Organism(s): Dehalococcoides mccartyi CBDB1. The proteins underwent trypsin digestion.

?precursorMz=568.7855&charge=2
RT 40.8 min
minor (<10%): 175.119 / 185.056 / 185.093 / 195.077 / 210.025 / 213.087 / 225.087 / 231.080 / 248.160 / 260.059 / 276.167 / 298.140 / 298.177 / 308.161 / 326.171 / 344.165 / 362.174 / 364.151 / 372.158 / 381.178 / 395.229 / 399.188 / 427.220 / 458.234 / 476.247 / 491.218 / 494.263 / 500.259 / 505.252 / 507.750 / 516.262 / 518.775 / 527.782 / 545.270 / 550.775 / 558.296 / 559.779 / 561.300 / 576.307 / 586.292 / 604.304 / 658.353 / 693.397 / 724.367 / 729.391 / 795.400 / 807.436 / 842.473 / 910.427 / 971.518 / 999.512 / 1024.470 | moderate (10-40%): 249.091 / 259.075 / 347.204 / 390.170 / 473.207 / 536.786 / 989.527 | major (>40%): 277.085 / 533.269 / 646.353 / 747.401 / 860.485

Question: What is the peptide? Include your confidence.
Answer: M(ox)ELTLGEATR
How sure: 99%

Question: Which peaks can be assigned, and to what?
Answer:
175.119 → y1
276.167 → y2
347.204 → y3
476.247 → y4
533.269 → y5
646.353 → y6
747.401 → y7
860.485 → y8
989.527 → y9
277.085 → b2
390.170 → b3
491.218 → b4
604.304 → b5
458.234 → y4-H2O
729.391 → y7-H2O
842.473 → y8-H2O
971.518 → y9-H2O
213.087 → b2-CH4SO
259.075 → b2-H2O
326.171 → b3-CH4SO
372.158 → b3-H2O
427.220 → b4-CH4SO
473.207 → b4-H2O
586.292 → b5-H2O
249.091 → a2
362.174 → a3
576.307 → a5
536.786 → parent-CH4SO++
559.779 → parent-H2O++

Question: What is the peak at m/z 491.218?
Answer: mz=491.218; ion=b4; description=the first 4 residues (MELT), charge 1+

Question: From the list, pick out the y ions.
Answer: y1, y2, y3, y4, y5, y6, y7, y8 and y9.

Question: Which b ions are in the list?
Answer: b2, b3, b4 and b5.